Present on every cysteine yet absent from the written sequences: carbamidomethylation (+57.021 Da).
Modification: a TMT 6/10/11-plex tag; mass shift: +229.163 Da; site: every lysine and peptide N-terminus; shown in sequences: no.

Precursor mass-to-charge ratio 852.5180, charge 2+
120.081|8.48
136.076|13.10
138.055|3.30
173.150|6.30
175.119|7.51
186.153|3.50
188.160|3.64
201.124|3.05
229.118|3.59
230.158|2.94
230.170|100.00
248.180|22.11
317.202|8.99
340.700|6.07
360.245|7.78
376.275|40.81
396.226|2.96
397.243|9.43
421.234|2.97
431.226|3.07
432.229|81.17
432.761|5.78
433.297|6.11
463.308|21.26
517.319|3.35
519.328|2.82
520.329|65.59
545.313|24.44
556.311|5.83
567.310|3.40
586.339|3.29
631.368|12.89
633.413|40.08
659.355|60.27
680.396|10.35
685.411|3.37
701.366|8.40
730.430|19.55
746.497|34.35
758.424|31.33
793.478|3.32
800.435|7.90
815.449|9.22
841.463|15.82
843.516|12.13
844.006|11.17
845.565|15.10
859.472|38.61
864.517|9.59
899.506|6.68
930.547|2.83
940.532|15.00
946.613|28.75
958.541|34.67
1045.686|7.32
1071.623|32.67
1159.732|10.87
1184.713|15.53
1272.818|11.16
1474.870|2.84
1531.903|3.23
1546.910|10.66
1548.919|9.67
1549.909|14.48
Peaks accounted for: y1 376.275, y2 463.308, y3 520.329, y4 633.413, y5 746.497, y6 845.565, y7 946.613, y8 1045.686, y9 1159.732, y10 1272.818, b1 317.202, b2 432.229, b3 545.313, b4 659.355, b5 758.424, b6 859.472, b7 958.541, b8 1071.623, b9 1184.713, y11-H2O^2 685.411, b6-H2O 841.463, b7-H2O 940.532, a3 517.319, a5 730.430, a7 930.547, precursor-H2O^2 843.516, precursor-NH3^2 844.006, int(VT) 201.124, int(DI) 229.118, tag ion 230.170
Matches:
1) SDINVTVLIGSK - very high, 99%
Molecular formula: C70[13C]8H136N16[15N]2O23
Monoisotopic mass: 1703.0235 Da
Precursor error: -1.2 ppm
Matched intensity: 77%
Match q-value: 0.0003
Residues whose order the peaks leave open: none

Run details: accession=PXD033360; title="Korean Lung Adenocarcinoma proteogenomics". Organism: Homo sapiens. Recorded for this sample: material: lung tissue; clinical group: never-smoker lung adenocarcinoma without EGFR or ALK alteration; extract: tryptic peptides, high-pH reversed-phase fraction, global proteome; fraction: 10. The proteins had been digested by trypsin. The spectra come from Q Exactive, and fragmentation was by HCD.